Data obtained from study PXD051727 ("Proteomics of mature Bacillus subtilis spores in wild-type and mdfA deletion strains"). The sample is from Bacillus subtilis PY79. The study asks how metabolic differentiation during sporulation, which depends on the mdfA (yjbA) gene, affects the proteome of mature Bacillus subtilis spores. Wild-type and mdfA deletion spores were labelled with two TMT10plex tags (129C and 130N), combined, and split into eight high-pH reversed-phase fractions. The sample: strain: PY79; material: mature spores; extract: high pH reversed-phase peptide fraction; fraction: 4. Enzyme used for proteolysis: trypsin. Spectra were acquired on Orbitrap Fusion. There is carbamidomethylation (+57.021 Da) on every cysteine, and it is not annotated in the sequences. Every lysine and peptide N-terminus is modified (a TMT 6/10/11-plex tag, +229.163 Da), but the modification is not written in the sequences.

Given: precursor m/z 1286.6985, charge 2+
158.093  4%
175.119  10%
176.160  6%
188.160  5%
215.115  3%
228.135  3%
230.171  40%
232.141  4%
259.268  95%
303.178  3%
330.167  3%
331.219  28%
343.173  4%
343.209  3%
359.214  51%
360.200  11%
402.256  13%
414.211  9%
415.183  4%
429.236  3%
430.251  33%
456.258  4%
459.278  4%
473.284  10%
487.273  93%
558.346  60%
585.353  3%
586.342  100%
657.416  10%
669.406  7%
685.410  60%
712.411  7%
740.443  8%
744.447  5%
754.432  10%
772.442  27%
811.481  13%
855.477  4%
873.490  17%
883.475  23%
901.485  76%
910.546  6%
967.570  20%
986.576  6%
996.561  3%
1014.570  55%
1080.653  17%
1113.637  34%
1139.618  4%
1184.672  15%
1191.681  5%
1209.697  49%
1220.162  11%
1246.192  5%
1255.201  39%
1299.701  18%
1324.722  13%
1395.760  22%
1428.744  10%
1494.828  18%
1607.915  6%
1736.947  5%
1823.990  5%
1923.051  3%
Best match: EAGVVSEIVADEIGVAAM[Oxidation]LLGAGR
Estimated confidence: 99%
Modifications: oxidation on M18; Molecular formula: C108[13C]4H191N28[15N]O37S; Precursor error: +1.7 ppm; Matched intensity: 84%; Backbone bonds with an ion: 17 of 23; Source protein: Pyrimidine-nucleoside phosphorylase (pdp, P39142); Residues: 342-365; Taxon: Bacillus subtilis; Measured neutral mass: 2571.382 Da; Order not shown by the fragments: I13-L19
Annotation:
158.093  4% y1-NH3
175.119  10% y1
176.160  6% unknown
188.160  5% unknown
215.115  3% y2-NH3
228.135  3% internal AGV
230.171  40% intact tag
232.141  4% y2
259.268  95% unknown
303.178  3% y3
330.167  3% internal SEI
331.219  28% a1
343.173  4% y4-NH3
343.209  3% unknown
359.214  51% b1
360.200  11% y4
402.256  13% a2
414.211  9% unknown
415.183  4% internal VADE
429.236  3% internal VSEI
430.251  33% b2
456.258  4% y5-NH3
459.278  4% a3
473.284  10% y5
487.273  93% b3
558.346  60% a4
585.353  3% unknown
586.342  100% b4
657.416  10% a5
669.406  7% y7-CH4SO
685.410  60% b5
712.411  7% unknown
740.443  8% y8-CH4SO
744.447  5% a6
754.432  10% b6-H2O
772.442  27% b6
811.481  13% y9-CH4SO
855.477  4% unknown
873.490  17% a7
883.475  23% b7-H2O
901.485  76% b7
910.546  6% y10-CH4SO
967.570  20% y11-CH4SO
986.576  6% a8
996.561  3% b8-H2O
1014.570  55% b8
1080.653  17% y12-CH4SO
1113.637  34% b9
1139.618  4% unknown
1184.672  15% b10
1191.681  5% unknown
1209.697  49% y13-CH4SO
1220.162  11% unknown
1246.192  5% unknown
1255.201  39% unknown
1299.701  18% b11
1324.722  13% y14-CH4SO
1395.760  22% y15-CH4SO
1428.744  10% b12
1494.828  18% y16-CH4SO
1607.915  6% y17-CH4SO
1736.947  5% y18-CH4SO
1823.990  5% y19-CH4SO
1923.051  3% y20-CH4SO